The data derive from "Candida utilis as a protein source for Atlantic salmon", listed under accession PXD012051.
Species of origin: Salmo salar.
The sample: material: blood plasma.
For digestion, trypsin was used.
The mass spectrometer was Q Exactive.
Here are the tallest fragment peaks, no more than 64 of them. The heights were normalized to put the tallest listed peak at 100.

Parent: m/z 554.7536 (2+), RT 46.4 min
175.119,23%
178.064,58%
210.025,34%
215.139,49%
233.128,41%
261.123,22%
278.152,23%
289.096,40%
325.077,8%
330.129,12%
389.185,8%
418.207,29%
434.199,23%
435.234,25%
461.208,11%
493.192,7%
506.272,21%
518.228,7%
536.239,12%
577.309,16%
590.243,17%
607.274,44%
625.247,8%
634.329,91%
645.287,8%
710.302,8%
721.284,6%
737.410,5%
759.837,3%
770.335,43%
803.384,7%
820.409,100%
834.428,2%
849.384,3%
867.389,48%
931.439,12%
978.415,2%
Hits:
1. C[Carbamidomethyl]QWGAAPYR (prob. 0.99)
Modified residues: carbamidomethylation on C1; Formula: C49H69N15O13S; Theoretical neutral mass: 1107.4920 Da; Cleavages seen: 6 of 8; Order taken from the database: C1-Q2, P7-Y8
Interpreted peaks: 175.119 is y1, 233.128 is internal-PY-CO, 261.123 is internal-PY, 289.096 is b2, 418.207 is y3-NH3, 435.234 is y3, 506.272 is y4, 577.309 is y5, 634.329 is y6, 803.384 is y7-NH3, 820.409 is y7, 931.439 is y8-NH3